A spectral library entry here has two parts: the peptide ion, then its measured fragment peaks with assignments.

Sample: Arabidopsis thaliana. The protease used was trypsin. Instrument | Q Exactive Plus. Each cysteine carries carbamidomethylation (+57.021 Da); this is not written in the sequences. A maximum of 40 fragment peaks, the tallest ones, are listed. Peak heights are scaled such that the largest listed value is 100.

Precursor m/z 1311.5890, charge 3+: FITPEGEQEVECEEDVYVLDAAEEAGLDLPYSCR
- 335.149 (8) [y2]
- 362.207 (12) [b3]
- 422.180 (13) [y3]
- 491.249 (8) [int YVLD]
- 534.150 (9) [int CEED]
- 663.194 (9)
- 670.259 (5)
- 682.297 (100) [y5]
- 762.262 (6)
- 769.337 (7)
- 795.381 (43) [y6]
- 870.396 (6)
- 897.354 (5)
- 898.372 (7)
- 902.434 (6) [b8]
- 910.407 (34) [y7]
- 946.399 (9)
- 1023.492 (13) [y8]
- 1024.519 (7)
- 1028.426 (6)
- 1031.474 (9) [b9]
- 1080.514 (55) [y9]
- 1112.527 (6) [b10-18]
- 1130.535 (25) [b10]
- 1151.552 (27) [y10]
- 1259.579 (14) [b11]
- 1280.591 (15) [y11]
- 1409.639 (17) [y12]
- 1419.595 (7) [b12]
- 1431.516 (9)
- 1480.670 (13) [y13]
- 1530.588 (6)
- 1551.718 (8) [y14]
- 1666.735 (11) [y15]
- 1678.692 (5)
- 1779.812 (8) [y16]
- 1792.723 (8) [b15]
- 1793.728 (11) [b15 isotope]
- 1891.796 (12) [b16]
- 2054.874 (5) [b17]
ID confidence: almost certain